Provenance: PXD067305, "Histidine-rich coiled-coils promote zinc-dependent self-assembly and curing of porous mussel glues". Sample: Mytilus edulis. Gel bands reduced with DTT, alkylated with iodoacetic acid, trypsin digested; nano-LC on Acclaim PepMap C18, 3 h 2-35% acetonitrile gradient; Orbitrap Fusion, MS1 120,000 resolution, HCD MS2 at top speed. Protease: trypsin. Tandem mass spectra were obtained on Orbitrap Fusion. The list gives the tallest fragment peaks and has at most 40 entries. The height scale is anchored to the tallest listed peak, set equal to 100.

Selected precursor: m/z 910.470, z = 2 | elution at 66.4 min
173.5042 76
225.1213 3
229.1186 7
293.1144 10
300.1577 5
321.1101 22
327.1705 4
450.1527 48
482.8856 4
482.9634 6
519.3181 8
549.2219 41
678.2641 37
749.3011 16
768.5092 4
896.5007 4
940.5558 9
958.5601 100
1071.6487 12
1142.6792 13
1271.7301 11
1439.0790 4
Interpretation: (fo)-EYEVEAIPTQITTGLK
Conf.: toss-up, 40%
Also possible: none in contention
Assigned peaks: y5 519.3181 | y9 958.5601 | y10 +I 1071.6487 | y11 +A 1142.6792 | y12 +E 1271.7301 | b2 +(fo)-EY 321.1101 | b3 +E 450.1527 | b4 +V 549.2219 | b5 +E 678.2641 | b6 +A 749.3011 | y9-18 940.5558 | a2 293.1144 | int(EV) 229.1186 | int(VEA) 300.1577 | int(PTQ) 327.1705